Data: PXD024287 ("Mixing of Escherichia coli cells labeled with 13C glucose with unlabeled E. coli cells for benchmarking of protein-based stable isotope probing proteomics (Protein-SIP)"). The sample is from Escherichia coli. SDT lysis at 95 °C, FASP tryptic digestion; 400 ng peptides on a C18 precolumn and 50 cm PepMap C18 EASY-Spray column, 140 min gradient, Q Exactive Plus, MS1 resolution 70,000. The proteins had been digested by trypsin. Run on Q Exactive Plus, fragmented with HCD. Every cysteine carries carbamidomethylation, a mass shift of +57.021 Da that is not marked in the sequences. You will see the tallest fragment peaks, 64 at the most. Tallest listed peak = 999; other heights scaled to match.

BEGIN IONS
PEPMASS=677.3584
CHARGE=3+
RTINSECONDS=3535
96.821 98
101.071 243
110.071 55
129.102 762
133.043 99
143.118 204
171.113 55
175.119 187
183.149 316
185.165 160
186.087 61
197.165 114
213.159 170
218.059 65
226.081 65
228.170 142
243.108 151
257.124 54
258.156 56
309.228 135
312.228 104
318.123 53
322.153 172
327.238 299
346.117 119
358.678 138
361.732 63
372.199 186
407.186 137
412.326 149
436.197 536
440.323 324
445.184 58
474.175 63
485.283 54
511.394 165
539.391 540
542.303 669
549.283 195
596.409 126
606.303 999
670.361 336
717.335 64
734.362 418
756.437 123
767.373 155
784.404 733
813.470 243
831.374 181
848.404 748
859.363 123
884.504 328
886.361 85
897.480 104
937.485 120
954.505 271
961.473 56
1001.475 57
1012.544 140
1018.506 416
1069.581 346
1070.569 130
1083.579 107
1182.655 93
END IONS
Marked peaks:
y1 +R: 175.119
y2 +M(+15.99): 322.153
y3 +N: 436.197
y4 +L: 549.283
y5 +G: 606.303
y6 +Q: 734.362
y7 +N: 848.404
y9 +GL: 1018.506
b2 +KV: 228.170
b3 +V: 327.238
b4 +I: 440.323
b5 +V: 539.391
b6 +G: 596.409
b7 +C: 756.437
b8 +G: 813.470
b9 +A: 884.504
b11 +QG: 1069.581
b12 +L: 1182.655
y2-CH4SO: 258.156
y3-CH4SO: 372.199
y4-CH4SO: 485.283
y5-CH4SO: 542.303
y6-CH4SO: 670.361
y6-NH3: 717.335
y7-CH4SO: 784.404
y7-NH3: 831.374
y9-CH4SO: 954.505
y9-NH3: 1001.475
b3-H2O: 309.228
a4: 412.326
a5: 511.394
int GL-CO: 143.118
int GL: 171.113
int VI-CO: 185.165
int QG: 186.087
int VI: 213.159
int GC: 218.059
int NQ: 243.108
int GAQ: 257.124
int VVI: 312.228
int GCGA: 346.117
Imm-Q: 101.071
Imm-C(cam): 133.043
Proposed peptide: KVVIVGCGAQGLNQGLNM(+15.99)R
Confidence: 99%
Chemical formula: C84H148N28O26S2; Theoretical neutral mass: 2029.0561 Da; Precursor mass error: -1.3 ppm; Intensity explained: 79%; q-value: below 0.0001; Source protein: Ketol-acid reductoisomerase (NADP(+)) (ilvC, P58256)